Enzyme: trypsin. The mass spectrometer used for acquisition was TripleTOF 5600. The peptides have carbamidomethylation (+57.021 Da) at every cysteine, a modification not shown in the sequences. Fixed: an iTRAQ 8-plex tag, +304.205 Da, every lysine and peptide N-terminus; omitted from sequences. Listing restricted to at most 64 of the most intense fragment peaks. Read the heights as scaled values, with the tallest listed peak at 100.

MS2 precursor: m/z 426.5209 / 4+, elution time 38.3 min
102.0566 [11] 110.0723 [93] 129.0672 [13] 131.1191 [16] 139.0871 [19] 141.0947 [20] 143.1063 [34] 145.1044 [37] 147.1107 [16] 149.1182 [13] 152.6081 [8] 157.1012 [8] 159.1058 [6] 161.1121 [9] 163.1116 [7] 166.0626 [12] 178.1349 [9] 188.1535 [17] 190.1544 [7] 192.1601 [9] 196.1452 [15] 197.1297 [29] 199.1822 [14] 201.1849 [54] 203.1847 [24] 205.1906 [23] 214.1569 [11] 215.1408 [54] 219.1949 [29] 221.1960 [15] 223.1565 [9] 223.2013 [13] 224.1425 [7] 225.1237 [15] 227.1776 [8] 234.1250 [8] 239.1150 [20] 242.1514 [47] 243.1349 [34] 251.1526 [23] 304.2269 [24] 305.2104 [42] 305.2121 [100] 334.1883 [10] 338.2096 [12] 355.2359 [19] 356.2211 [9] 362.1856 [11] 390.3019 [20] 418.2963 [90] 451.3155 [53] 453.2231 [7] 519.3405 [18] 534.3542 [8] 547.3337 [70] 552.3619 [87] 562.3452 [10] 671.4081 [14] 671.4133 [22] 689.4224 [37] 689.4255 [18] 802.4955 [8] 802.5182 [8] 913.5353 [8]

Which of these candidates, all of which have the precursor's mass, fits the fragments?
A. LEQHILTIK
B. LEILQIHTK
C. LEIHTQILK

Result: B, LEILQIHTK. Ion matches (b and y): 3 for A, 6 for B and 3 for C.

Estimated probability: 99%
Identified fragments:
305.2121  whole tag
110.0723  H immonium
418.2963  b1
552.3619  y2
547.3337  b2
451.3155  y1
671.4133  y3-H2O
390.3019  a1
689.4255  y3
519.3405  a2
534.3542  y2-H2O
913.5353  y5-NH3
802.5182  y4